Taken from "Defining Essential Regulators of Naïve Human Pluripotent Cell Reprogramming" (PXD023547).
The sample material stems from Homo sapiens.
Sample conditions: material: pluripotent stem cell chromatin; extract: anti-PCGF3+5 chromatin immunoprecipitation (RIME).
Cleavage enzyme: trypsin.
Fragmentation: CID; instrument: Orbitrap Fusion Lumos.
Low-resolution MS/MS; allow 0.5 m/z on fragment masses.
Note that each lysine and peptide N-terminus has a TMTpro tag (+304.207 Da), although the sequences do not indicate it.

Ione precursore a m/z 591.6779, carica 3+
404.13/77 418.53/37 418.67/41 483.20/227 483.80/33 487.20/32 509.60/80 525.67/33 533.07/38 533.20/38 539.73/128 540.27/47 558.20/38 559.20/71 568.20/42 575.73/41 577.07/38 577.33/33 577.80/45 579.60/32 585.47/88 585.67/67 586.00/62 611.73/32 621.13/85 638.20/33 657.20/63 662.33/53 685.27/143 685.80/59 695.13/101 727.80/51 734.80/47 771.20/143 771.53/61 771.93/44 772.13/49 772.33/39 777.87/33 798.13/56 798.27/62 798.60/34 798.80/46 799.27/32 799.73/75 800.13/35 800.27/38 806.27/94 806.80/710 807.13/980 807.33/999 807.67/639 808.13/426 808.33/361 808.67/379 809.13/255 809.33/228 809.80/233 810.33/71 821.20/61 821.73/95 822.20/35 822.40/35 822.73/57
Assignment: VKEIGSTMSGR
ID confidence: 99%
Chemical formula: C63[13C]14H135N17[15N]4O23S; Monoisotopic mass: 1772.0111 Da; Precursor mass error: +0.4 ppm; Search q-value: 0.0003; Protein match: Histone deacetylase complex subunit SAP18 (SAP18, O00422); Species: Homo sapiens; Residues whose order the peaks leave open: K2-E3, S6-S9, G10-R11
Peak annotations: y6 638.20, y7 695.13, y10^2 685.27, b1 404.13, b3^2 483.20, b4^2 539.73, b9^2 771.20, y6-NH3 621.13